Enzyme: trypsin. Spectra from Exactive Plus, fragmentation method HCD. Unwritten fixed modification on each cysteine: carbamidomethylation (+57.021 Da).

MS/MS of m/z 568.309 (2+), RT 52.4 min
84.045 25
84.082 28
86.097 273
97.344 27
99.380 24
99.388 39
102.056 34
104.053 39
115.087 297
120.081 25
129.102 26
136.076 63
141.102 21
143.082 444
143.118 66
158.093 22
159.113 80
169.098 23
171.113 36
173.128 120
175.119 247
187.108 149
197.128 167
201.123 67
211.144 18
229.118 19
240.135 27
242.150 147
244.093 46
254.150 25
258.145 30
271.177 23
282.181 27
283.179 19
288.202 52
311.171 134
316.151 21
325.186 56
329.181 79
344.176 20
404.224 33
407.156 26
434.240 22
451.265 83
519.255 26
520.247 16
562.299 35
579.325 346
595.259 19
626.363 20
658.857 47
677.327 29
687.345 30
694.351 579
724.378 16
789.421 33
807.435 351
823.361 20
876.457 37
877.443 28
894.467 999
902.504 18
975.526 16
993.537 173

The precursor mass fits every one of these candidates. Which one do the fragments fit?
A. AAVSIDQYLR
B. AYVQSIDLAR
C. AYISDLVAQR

AAVSIDQYLR, option A. Totals of matched b and y ions: 12 for A, 2 for B and 2 for C.

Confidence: 99%
Assigned peaks: 175.12 y1, 288.20 y2, 451.27 y3, 579.33 y4, 694.35 y5, 807.44 y6, 404.22 y6²⁺, 894.47 y7, 993.54 y8, 143.08 b2, 242.15 b3, 329.18 b4, 158.09 y1-NH3, 271.18 y2-NH3, 434.24 y3-NH3, 562.30 y4-NH3, 677.33 y5-NH3, 789.42 y6-H2O, 876.46 y7-H2O, 877.44 y7-NH3, 975.53 y8-H2O, 311.17 b4-H2O, 115.09 a2, 143.12 internal AV-CO, 159.11 internal VS-CO, 169.10 internal VS-H2O, 171.11 internal AV, 173.13 internal SI-CO, 187.11 internal VS, 201.12 internal SI, 229.12 internal ID, 240.14 internal AVS-H2O, 244.09 internal DQ, 258.15 internal AVS, 316.15 internal SID, 407.16 internal DQY, 84.05 imm Q-NH3, 86.10 imm L/I, 136.08 imm Y